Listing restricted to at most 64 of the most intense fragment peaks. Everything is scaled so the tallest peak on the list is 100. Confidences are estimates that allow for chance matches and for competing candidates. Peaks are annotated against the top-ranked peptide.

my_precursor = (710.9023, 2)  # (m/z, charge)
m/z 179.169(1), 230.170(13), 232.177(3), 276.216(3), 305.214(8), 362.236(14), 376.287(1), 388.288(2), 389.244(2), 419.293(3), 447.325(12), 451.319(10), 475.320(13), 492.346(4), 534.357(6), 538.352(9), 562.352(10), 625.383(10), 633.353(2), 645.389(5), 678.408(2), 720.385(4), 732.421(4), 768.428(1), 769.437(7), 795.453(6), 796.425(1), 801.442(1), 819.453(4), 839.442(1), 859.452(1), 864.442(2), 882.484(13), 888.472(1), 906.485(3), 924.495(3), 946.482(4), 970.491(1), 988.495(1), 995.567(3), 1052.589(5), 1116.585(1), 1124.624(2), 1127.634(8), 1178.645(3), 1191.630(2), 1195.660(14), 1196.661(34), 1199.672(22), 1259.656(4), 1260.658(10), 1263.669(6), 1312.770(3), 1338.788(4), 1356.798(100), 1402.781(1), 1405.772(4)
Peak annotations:
305.214 cleaved tag
362.236 b1
447.325 a2
451.319 y1
475.320 b2
534.357 a3
538.352 y2
562.352 b3
625.383 y3
645.389 b4-CH4SO
732.421 b5-CH4SO
768.428 a5
795.453 y5-CH4SO
796.425 b5
819.453 b6-CH4SO
859.452 y5
882.484 y6-CH4SO
906.485 b7-CH4SO
946.482 y6
970.491 b7
995.567 y7-CH4SO
Ranked matches:
* [TMTpro]-GISM[Oxidation]SSSK[TMTpro] [secure]
Modifications: a TMTpro tag on the N-terminus, oxidation on M4 and a TMTpro tag on K8; Molecular formula: C47[13C]14H107N11[15N]4O20S; Calculated monoisotopic mass: 1419.7889 Da; Error: +0.8 ppm; Matched intensity: 33%; Protein match: Talin-1 (Tln1, P26039); Taxon: Mus musculus; Residues whose order the peaks leave open: M4-S5

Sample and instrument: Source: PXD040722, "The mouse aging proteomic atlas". Origin (species): Mus musculus. Sample conditions: strain: C57BL/6J; genotype: wild type; mixed in run: ages 6, 15, 24 and 30 months. Protein cleavage by trypsin. The instrument was Orbitrap Fusion Lumos.